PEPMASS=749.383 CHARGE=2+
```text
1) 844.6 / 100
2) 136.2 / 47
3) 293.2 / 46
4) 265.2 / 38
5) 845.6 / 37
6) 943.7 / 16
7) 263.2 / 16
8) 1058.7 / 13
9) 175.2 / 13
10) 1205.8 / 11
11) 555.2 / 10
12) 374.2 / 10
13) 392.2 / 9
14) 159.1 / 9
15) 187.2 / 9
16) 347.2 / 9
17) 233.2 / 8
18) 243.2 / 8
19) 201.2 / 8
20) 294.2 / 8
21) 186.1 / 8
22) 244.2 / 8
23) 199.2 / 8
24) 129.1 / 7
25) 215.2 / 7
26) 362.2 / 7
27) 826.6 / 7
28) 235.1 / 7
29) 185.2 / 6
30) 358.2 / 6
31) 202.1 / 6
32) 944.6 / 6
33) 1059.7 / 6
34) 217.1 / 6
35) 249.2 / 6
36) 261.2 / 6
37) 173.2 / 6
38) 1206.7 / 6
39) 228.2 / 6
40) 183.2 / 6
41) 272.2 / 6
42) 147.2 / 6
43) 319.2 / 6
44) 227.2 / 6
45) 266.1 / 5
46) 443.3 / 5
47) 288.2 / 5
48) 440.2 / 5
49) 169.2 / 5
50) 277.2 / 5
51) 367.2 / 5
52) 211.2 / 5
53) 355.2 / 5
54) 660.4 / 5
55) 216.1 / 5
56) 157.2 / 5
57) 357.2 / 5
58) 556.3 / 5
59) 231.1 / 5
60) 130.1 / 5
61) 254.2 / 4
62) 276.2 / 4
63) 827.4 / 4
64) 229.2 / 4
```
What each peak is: 175.2 y1, 288.2 y2, 660.4 y6, 374.2 y7++, 844.6 y8, 943.7 y9, 1058.7 y10, 1205.8 y11, 293.2 b2, 440.2 b3, 555.2 b4, 157.2 y1-H2O, 443.3 y4-NH3, 826.6 y8-H2O, 265.2 a2, 556.3 b4 isotope, 827.4 y8-H2O isotope, 845.6 y8 isotope, 944.6 y9 isotope, 1059.7 y10 isotope, 1206.7 y11 isotope
Best match: YEFDVPSSIATLR (confidence 99%)
Mods: none
Calculated mass: 1496.7511 Da
Matched intensity: 53%
Bond coverage: 8 of 12
Protein match: Aldehyde dehydrogenase, mitochondrial (550687, A0A7M7R7A7)
Location: 129-141
Organism: Apis mellifera
Specificity: one end was not made by the enzyme

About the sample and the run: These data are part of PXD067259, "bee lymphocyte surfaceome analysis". Organism of origin: Apis mellifera. Sample details: material: hemocytes; extract: cell-surface tryptic shaving peptides. Protease used: trypsin. Setup: Orbitrap Exploris 240, HCD. The fragment scans are low resolution (about ±0.5 m/z).